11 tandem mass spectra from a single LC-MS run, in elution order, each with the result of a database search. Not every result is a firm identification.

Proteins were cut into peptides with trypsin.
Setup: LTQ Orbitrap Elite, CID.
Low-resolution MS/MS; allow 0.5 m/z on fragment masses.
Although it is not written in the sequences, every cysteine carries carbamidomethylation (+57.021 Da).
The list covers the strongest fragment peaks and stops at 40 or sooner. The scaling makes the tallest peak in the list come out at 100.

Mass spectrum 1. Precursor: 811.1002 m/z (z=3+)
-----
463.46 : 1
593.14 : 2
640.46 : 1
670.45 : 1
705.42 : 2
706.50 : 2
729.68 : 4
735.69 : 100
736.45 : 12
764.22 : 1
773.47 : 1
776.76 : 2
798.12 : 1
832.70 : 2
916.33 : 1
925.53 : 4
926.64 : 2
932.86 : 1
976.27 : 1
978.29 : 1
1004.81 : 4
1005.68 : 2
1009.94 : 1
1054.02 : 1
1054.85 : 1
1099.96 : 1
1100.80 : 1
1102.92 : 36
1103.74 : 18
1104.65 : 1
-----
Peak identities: 925.53 (y9+) | 1004.81 (y19++) | 1102.92 (y21++) | 735.69 (y21+++) | 926.64 (y9+ 13C)
Possible peptides:
- NIPVGSTVHNVEMKPGK[Acetyl]GGQLAR (very likely, 85%)
- NIPVGSTVHNVEMK[Acetyl]PGKGGQLAR (long shot, 10%)

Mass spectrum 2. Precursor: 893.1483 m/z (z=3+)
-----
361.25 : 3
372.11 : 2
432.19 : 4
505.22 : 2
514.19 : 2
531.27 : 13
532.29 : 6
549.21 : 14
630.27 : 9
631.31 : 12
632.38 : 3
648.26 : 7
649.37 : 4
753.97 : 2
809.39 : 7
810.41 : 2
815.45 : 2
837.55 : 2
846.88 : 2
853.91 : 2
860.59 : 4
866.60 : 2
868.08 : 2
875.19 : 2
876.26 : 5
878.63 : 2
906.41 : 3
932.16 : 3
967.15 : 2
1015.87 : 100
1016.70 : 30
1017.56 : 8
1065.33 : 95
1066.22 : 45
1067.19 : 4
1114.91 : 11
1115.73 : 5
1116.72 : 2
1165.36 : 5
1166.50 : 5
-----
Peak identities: 361.25 (y6++) | 906.41 (y8+) | 967.15 (y19++) | 1015.87 (y20++) | 1065.33 (y21++) | 1114.91 (y22++) | 1165.36 (y23++) | 549.21 (b5+) | 648.26 (b6+) | 432.19 (b4-H2O+) | 531.27 (b5-H2O+) | 630.27 (b6-H2O+) | 631.31 (b6-NH3+) | 532.29 (b5-H2O+ 13C) | 649.37 (b6+ 13C)
Possible peptides:
- AYNTVVPASGK[Acetyl]VLTGGVDANALHRPK (very likely, 90%)

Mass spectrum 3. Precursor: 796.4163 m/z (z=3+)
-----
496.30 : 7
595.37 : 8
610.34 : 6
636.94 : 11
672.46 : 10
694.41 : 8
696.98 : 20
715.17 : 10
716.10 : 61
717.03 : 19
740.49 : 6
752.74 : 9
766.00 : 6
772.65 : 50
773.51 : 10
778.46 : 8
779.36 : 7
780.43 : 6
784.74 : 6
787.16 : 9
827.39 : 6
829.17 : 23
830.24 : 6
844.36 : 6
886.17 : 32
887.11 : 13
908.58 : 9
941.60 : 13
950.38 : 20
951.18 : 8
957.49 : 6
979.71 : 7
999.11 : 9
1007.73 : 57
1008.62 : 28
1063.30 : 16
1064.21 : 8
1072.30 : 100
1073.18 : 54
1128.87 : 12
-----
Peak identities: 496.30 (y4+) | 595.37 (y5+) | 694.41 (y6+) | 908.58 (y8+) | 636.94 (y11++) | 672.46 (y12++) | 716.10 (y13++) | 772.65 (y14++) | 829.17 (y15++) | 886.17 (y16++) | 950.38 (y17++) | 1007.73 (y18++) | 1072.30 (y19++) | 715.17 (y19+++) | 1128.87 (y20++) | 752.74 (y20+++) | 844.36 (b7+) | 957.49 (b8+) | 740.49 (b13++) | 1063.30 (y19-H2O++) | 827.39 (b7-NH3+)
Possible peptides:
- MLEDQNLISAHGK[Acetyl]TIVVYGTR (near certain, 99%)

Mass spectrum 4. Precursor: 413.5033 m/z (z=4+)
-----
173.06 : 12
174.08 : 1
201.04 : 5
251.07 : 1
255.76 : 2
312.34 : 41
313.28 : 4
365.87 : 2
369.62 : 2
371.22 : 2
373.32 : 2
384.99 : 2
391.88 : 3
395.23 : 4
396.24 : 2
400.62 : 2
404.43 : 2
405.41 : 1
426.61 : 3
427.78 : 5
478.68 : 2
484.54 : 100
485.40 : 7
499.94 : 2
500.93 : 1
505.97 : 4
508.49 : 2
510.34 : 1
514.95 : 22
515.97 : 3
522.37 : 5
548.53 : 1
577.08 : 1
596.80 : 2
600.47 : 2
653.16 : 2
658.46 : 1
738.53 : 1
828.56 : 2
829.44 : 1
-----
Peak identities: 373.32 (y3+) | 312.34 (y5++) | 499.94 (y8++) | 384.99 (y10+++) | 427.78 (y11+++) | 484.54 (y12+++) | 201.04 (b2+) | 653.16 (b6+) | 514.95 (b9++) | 391.88 (b7-H2O++) | 173.06 (a2+)
Possible peptides:
- SLK[Acetyl]KGPFIDLHLLK (likely, 80%)
- SLKK[Acetyl]GPFIDLHLLK (long shot, 15%)

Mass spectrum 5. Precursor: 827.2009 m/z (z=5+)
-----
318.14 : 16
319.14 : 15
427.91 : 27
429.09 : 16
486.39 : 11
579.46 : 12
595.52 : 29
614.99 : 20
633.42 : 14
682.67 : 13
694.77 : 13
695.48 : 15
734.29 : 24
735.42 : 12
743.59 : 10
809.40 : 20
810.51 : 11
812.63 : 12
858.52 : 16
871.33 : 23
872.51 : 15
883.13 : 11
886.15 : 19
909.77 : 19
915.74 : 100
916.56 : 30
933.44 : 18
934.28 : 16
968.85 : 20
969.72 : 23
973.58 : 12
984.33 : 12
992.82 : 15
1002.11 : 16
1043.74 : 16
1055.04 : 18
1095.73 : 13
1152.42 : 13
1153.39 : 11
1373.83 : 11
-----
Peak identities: 595.52 (y10++) | 812.63 (y13++) | 886.15 (y14++) | 915.74 (y23+++) | 968.85 (y24+++) | 992.82 (y25+++) | 858.52 (b8+) | 486.39 (b9++) | 579.46 (b10++) | 614.99 (b11++) | 694.77 (b12++) | 743.59 (b13++) | 1043.74 (b19++) | 883.13 (b23+++ or y22+++)
Possible peptides:
- KLGYTTGHIWACPPSEGDDYIFHCHPPDQKIPK[Acetyl]PK (toss-up, 45%)
- KLGYTTGHIWACPPSEGDDYIFHCHPPDQK[Acetyl]IPKPK (toss-up, 40%)
Source protein: Histone acetyltransferase p300 (EP300, Q09472) | Position in protein: 1427-1461

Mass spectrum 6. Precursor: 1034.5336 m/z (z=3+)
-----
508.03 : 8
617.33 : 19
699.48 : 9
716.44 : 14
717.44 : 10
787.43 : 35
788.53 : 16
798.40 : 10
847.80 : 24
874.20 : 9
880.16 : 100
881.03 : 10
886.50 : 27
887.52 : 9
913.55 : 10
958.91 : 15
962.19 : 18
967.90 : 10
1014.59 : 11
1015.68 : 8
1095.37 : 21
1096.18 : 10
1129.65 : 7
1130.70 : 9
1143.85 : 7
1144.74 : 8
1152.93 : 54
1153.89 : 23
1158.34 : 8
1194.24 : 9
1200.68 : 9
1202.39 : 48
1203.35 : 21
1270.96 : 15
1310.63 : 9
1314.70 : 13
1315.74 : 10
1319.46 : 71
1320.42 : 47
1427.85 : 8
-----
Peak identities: 617.33 (y5+) | 716.44 (y6+) | 787.43 (y7+) | 886.50 (y8+) | 1014.59 (y9+) | 1129.65 (y10+) | 1200.68 (y11+) | 1314.70 (y12+) | 1427.85 (y13+) | 958.91 (y17++) | 1095.37 (y20++) | 1152.93 (y21++) | 1202.39 (y22++) | 1270.96 (y23++) | 847.80 (y23+++) | 1319.46 (y24++) | 880.16 (y24+++) | 967.90 (y26+++) | 798.40 (b7+) | 1158.34 (b21++) | 1143.85 (y21-H2O++) | 508.03 (y9++ or b9++) | 913.55 (b8+ or y25+++) | 887.52 (y8+ 13C) | 1015.68 (y9+ 13C) | 1315.74 (y12+ 13C)
Possible peptides:
- AEYTPHVDTGDYIIVLNADKVAVTGNK[Acetyl]R (near certain, 99%)

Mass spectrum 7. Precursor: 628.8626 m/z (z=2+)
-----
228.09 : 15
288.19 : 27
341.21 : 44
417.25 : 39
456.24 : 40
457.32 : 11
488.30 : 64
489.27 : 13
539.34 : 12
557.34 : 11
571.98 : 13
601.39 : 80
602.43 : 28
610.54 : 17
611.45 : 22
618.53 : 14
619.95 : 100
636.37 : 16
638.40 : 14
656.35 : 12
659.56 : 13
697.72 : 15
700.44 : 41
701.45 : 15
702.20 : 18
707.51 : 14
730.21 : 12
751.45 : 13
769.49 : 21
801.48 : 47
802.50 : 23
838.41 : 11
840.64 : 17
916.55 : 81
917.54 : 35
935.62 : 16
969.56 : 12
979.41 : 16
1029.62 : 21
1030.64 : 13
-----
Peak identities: 288.19 (y2+) | 417.25 (y3+) | 488.30 (y4+) | 601.39 (y5+) | 700.44 (y6+) | 801.48 (y7+) | 916.55 (y8+) | 1029.62 (y9+) | 228.09 (b2+) | 341.21 (b3+) | 456.24 (b4+) | 557.34 (b5+) | 656.35 (b6+) | 769.49 (b7+) | 840.64 (b8+) | 969.56 (b9+) | 539.34 (b5-H2O+) | 638.40 (b6-H2O+) | 751.45 (b7-H2O+) | 619.95 (p-H2O++) | 457.32 (b4+ 13C) | 489.27 (y4+ 13C) | 602.43 (y5+ 13C) | 701.45 (y6+ 13C) | 802.50 (y7+ 13C) | 917.54 (y8+ 13C) | 1030.64 (y9+ 13C)
Possible peptides:
- K[Acetyl]GIDTVLAELR (near certain, 99%)

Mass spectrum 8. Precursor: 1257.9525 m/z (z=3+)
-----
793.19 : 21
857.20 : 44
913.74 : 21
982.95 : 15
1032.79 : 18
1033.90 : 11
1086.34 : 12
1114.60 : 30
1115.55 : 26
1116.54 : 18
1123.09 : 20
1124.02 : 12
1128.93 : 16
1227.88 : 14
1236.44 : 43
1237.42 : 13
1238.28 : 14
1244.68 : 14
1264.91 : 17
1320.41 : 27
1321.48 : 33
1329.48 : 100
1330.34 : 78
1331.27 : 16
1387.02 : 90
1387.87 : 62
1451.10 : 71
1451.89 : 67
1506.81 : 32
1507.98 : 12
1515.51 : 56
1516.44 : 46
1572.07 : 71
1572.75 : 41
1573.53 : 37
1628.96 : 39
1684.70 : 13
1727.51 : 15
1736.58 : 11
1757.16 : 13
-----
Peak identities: 793.19 (y14++) | 857.20 (y16++) | 913.74 (y17++) | 1236.44 (y22++) | 1264.91 (y23++) | 1329.48 (y24++) | 1387.02 (y25++) | 1451.10 (y26++) | 1515.51 (y27++) | 1572.07 (y28++) | 1128.93 (y30+++) | 1757.16 (y31++) | 1244.68 (b10+) | 1123.09 (b20++) | 1320.41 (y24-H2O++) | 1032.79 (y19++ or b28+++)
Possible peptides:
- CVEQIIEKDEGPFYTHLGAGPNVAAIREIMEER (very likely, 90%)
Source protein: Methylcytosine dioxygenase TET2 (TET2, Q6N021) | Position in protein: 1135-1167

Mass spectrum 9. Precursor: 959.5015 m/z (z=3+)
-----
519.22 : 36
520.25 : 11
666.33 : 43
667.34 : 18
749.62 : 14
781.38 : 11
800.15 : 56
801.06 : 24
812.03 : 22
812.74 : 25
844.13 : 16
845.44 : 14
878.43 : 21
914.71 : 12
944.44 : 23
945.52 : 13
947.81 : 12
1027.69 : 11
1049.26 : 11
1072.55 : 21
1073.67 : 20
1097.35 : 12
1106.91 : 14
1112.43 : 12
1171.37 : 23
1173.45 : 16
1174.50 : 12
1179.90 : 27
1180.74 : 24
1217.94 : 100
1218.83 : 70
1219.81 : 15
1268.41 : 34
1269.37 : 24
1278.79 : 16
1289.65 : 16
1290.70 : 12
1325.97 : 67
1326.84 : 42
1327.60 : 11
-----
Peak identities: 519.22 (y4+) | 666.33 (y5+) | 781.38 (y6+) | 944.44 (y7+) | 1072.55 (y8+) | 1173.45 (y9+) | 749.62 (y12++) | 800.15 (y13++) | 1027.69 (y17++) | 1217.94 (y20++) | 1268.41 (y21++) | 1325.97 (y22++) | 1278.79 (b11+) | 1179.90 (b20++) | 1097.35 (b19-H2O++) | 520.25 (y4+ 13C) | 667.34 (y5+ 13C) | 945.52 (y7+ 13C) | 1174.50 (y9+ 13C)
Possible peptides:
- LLDTPIK[Acetyl]NLLDTPVKTQYDFPSCR (very likely, 95%)
- LLDTPIKNLLDTPVK[Acetyl]TQYDFPSCR (long shot, 5%)
Source protein: Methylcytosine dioxygenase TET2 (TET2, Q6N021) | Position in protein: 1111-1134

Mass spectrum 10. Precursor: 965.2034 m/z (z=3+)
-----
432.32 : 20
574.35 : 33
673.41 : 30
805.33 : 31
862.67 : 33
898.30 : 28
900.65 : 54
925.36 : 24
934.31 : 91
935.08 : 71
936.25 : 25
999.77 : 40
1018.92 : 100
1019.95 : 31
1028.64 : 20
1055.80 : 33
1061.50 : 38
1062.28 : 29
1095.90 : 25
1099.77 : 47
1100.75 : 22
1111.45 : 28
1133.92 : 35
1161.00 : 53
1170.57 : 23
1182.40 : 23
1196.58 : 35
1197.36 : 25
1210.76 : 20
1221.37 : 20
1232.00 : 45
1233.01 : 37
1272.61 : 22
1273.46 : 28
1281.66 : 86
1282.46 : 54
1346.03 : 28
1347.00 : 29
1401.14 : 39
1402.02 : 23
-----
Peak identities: 432.32 (y4+) | 574.35 (y6+) | 673.41 (y7+) | 900.65 (y9+) | 1028.64 (y10+) | 1099.77 (y11+) | 1170.57 (y12+) | 805.33 (b16++) | 862.67 (b17++) | 898.30 (b18++) | 1061.50 (b21++) | 1111.45 (b22++) | 1161.00 (b23++) | 1196.58 (b24++) | 1232.00 (b25++) | 1281.66 (b26++) | 1346.03 (b27++) | 1100.75 (y11+ 13C)
Possible peptides:
- KLADSGLNIIAAK[Acetyl]GLTDAAQQVVAAVEGK (likely, 80%)
- K[Acetyl]LADSGLNIIAAKGLTDAAQQVVAAVEGK (long shot, 10%)

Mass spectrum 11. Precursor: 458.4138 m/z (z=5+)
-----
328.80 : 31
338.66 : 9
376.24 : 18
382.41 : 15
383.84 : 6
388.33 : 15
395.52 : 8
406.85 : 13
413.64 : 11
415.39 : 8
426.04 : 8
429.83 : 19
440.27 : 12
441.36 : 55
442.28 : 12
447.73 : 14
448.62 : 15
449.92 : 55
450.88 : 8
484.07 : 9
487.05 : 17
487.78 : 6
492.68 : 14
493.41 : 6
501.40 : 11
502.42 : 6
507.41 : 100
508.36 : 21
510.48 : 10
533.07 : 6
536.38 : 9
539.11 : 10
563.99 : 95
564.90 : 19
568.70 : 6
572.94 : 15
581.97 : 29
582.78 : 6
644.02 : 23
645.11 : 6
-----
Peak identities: 449.92 (y7++) | 507.41 (y8++) | 563.99 (y9++) | 644.02 (y10++) | 440.27 (b4+) | 581.97 (b11++)
Possible peptides:
- EGRPFSGVTACLDFCAHAHR (very likely, 90%)
Source protein: Methylcytosine dioxygenase TET2 (TET2, Q6N021) | Position in protein: 1364-1383